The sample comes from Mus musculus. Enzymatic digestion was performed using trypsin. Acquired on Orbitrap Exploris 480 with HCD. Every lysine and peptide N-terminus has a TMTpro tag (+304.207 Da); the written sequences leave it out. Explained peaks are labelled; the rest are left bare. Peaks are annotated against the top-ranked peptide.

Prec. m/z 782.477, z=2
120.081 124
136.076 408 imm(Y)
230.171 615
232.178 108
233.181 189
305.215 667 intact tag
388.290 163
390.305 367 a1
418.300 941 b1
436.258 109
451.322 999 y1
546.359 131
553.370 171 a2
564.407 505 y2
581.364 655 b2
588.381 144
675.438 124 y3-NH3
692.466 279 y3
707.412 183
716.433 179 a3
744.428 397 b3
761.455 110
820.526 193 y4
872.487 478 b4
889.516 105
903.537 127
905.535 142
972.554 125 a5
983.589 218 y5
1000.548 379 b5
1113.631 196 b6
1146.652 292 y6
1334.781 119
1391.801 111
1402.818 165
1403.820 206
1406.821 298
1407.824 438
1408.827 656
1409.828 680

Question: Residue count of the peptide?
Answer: It contains 7 residues.

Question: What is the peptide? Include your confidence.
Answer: {"LYYQQLK": "99%"}

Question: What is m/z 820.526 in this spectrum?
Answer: The identity of the m/z 820.526 peak is y4: the last 4 residues (QQLK), charge 1+.